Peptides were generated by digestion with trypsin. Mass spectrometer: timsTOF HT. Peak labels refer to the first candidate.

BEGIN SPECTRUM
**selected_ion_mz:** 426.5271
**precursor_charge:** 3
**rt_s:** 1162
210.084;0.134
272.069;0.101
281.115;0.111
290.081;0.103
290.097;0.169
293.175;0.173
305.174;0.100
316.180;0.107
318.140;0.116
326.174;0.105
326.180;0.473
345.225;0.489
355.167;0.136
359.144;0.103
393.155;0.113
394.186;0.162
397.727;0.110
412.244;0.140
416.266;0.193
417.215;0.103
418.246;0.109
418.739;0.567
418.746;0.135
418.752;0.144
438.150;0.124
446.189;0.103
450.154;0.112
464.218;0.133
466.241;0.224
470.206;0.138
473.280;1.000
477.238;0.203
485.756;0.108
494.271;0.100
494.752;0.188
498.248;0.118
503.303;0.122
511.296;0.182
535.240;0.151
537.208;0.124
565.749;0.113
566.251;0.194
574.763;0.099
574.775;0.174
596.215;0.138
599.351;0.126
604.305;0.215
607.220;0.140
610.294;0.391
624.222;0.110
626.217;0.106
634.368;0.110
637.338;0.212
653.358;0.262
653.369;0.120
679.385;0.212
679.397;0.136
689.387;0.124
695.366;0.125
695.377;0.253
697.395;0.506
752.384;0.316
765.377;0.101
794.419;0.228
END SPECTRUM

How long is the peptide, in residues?
Its length is 12 residues.

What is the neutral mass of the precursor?
Applying (m/z − 1.00728) × 3 yields 1276.559 Da.

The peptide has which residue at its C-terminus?
Arginine [R].

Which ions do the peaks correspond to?
272.069 (b2-H2O+), 290.081 (b2+), 345.225 (y3+), 416.266 (y4+), 466.241 (y9++), 473.280 (y5+), 494.752 (y10++), 566.251 (y11-NH3++), 574.763 (y11++), 624.222 (b6-H2O+), 794.419 (y8+)

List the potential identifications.
EC(cam)GHGTYGAGLR
Reliability: high, 99%